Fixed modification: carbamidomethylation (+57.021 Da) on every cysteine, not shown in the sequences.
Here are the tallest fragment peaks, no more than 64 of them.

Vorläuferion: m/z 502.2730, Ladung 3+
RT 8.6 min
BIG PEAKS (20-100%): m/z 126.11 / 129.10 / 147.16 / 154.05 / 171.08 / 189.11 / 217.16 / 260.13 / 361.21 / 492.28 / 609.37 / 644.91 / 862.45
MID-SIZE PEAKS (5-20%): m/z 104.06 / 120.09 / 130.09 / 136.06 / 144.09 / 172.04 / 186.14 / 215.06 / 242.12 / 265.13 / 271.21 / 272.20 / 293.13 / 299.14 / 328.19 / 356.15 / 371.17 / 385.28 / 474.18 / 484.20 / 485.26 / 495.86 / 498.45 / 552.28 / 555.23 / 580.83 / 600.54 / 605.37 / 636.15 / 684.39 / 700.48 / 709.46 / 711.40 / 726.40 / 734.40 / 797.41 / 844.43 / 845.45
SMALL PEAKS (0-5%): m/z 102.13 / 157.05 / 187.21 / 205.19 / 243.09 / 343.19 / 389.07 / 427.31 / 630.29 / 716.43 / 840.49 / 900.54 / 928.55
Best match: SEAGGLKQEIMTLK
How sure: very high
Modifications: none
Calculated mass: 1503.7967 Da
Precursor error: +0.3 ppm
Intensity explained: 64%
Observed mass: 1503.797 Da
Residues the ladder does not order: T12-L13
Peak annotations: imm M at 104.06, y1-H2O+ at 129.10, y1+ at 147.16, a2+ at 189.11, b2+ at 217.16, y2-H2O+ at 242.12, y2+ or a3+ at 260.13, y3-H2O+ at 343.19, y3+ at 361.21, y4-H2O+ at 474.18, y4+ at 492.28, y8++ at 495.86, b10-H2O++ at 498.45, y9++ at 552.28, y10++ at 580.83, y5+ at 605.37, y11++ at 609.37, y12++ at 644.91, y13++ at 709.46, y6-H2O+ at 716.43, y6+ at 734.40, y7-H2O+ at 844.43, y7-NH3+ at 845.45, y7+ at 862.45, b9+ at 900.54

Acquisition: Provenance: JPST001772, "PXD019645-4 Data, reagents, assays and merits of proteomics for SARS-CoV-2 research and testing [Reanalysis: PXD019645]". Cell lysates digested, fractionated, analysed by LC-MS/MS on an Orbitrap Fusion Lumos. The digest was prepared with trypsin. Instrument = Orbitrap Fusion Lumos. Fragment tolerance: 0.5 m/z.